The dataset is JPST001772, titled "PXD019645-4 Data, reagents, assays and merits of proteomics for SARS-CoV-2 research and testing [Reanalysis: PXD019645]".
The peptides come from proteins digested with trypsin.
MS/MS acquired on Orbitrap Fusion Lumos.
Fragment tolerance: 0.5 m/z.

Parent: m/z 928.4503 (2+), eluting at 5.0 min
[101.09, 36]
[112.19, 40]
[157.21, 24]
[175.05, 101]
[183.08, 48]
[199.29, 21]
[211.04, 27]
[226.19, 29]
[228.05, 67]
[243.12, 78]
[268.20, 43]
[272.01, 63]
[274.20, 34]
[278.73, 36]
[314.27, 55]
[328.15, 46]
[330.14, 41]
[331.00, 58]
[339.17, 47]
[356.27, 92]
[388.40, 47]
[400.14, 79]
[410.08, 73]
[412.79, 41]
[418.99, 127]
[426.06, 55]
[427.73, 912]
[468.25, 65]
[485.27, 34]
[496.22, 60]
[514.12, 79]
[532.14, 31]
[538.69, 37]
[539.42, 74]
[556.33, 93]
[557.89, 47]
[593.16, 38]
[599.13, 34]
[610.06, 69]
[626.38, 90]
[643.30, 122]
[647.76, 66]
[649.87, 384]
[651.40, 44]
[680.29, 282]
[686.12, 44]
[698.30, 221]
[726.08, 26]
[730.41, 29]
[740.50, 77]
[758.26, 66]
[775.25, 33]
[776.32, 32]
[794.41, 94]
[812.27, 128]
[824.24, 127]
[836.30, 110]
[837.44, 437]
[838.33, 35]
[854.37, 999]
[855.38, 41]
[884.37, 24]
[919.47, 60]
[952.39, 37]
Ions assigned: 175.05: y1+ | 556.33: y5+ | 643.30: y6+ | 854.37: y8+ | 427.73: y8++ | 649.87: y12++ | 228.05: b2+ | 356.27: b3+ | 758.26: b7+ | 836.30: y8-H2O+ | 837.44: y8-NH3+ | 952.39: y9-NH3+ | 698.30: y13-H2O++ | 211.04: b2-NH3+ | 339.17: b3-NH3+ | 426.06: b4-NH3+ | 328.15: a3+ | 730.41: a7+ | 838.33: y8-NH3+ iso1 | 855.38: y8+ iso1
Candidate: LNQSDSIEDPNSPAGRR
Probability correct: 0.99
Mass error: +2.2 ppm
Intensity explained: 60%
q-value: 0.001
Observed mass: 1854.886 Da